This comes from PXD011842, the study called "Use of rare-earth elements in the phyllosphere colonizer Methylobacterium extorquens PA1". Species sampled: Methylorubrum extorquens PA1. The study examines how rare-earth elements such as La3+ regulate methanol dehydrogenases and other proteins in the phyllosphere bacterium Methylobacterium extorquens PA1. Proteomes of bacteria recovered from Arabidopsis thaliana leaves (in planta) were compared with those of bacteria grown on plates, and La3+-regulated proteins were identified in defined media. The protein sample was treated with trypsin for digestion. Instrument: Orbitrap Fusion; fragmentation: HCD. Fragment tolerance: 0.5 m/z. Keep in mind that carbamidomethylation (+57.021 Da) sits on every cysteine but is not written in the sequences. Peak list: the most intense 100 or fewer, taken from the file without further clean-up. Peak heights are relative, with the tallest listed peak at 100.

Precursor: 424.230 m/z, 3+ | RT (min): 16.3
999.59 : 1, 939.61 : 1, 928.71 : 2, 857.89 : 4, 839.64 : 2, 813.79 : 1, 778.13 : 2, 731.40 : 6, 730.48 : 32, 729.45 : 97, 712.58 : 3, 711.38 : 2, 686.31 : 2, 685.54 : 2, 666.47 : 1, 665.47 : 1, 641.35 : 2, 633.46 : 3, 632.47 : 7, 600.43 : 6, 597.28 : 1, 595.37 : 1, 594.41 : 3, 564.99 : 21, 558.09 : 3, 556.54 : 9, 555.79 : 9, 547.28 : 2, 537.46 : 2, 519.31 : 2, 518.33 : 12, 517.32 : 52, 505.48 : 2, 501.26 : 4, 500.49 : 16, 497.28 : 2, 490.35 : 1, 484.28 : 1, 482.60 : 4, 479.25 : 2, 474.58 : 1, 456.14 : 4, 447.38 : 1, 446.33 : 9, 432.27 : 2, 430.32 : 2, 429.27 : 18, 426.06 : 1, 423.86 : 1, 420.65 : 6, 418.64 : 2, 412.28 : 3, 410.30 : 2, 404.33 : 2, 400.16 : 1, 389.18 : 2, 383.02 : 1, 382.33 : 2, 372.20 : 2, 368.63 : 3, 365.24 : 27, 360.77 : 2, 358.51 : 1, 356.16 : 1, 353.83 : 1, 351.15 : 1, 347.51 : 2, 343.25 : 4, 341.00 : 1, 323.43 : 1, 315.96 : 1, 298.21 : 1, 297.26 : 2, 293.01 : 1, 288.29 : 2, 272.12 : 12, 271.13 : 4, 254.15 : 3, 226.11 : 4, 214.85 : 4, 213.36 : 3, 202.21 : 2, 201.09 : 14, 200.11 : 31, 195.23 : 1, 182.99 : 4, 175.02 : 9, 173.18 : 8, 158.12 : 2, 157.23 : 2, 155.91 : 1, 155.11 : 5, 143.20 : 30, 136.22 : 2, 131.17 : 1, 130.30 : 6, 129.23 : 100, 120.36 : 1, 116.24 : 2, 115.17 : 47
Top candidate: AAEAAKPDAGTLR - 99%
Modified residues: none; Molecular formula: C53H91N17O19; Calculated monoisotopic mass: 1269.6677 Da; Backbone bonds with an ion: 10 of 12
Fragment ions: 115.17 a2; 143.20 b2; 158.12 y1-NH3; 175.02 y1; 254.15 b3-H2O; 272.12 b3; 343.25 b4; 365.24 y7++; 389.18 y3; 429.27 y8++ or y4-NH3; 446.33 y4; 447.38 y4 isotope; 500.49 y10++; 517.32 y5; 518.33 y5 isotope; 555.79 y11-H2O++; 564.99 y11++; 600.43 y12++; 632.47 y6; 633.46 y6 isotope; 729.45 y7; 730.48 y7 isotope